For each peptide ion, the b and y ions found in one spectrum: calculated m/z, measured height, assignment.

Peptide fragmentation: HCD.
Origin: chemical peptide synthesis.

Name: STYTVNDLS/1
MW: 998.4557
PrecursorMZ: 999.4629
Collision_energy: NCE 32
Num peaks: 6
189.087 40 b2
219.134 7 y2
352.150 28 b3
453.198 100 b4
552.266 14 b5
781.336 16 b7

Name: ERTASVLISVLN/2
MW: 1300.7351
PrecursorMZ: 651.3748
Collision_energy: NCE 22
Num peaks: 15
133.061 31 y1
246.145 65 y2
345.213 5 y3
432.245 25 y4
435.756 15 b8^2+
479.272 20 b9^2+
528.806 38 b10^2+
585.348 51 b11^2+
644.336 9 b6
658.413 7 y6
757.420 9 b7
870.504 53 b8
957.536 20 b9
1056.605 100 b10
1169.689 18 b11

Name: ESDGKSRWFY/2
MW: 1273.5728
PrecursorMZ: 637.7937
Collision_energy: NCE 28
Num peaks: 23
182.081 23 y1
217.082 11 b2
329.150 28 y2
332.109 5 b3
380.683 3 b7^2+
389.130 2 b4
443.732 6 y6^2+
472.243 55 y7^2+
473.723 11 b8^2+
517.225 3 b5
529.756 57 y8^2+
547.257 45 b9^2+
573.272 65 y9^2+
604.257 3 b6
671.330 17 y4
758.362 100 y5
760.358 9 b7
886.457 17 y6
943.478 46 y7
946.438 18 b8
1058.505 34 y8
1093.506 12 b9
1145.537 5 y9

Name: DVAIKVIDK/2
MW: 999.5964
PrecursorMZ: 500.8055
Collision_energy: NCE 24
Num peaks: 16
147.113 22 y1
215.103 52 b2
262.140 14 y2
286.140 42 b3
358.239 2 y6^2+
375.224 7 y3
393.758 99 y7^2+
399.224 11 b4
443.292 35 y8^2+
474.292 13 y4
602.387 41 y5
626.387 10 b6
715.471 37 y6
739.471 11 b7
786.508 100 y7
854.498 26 b8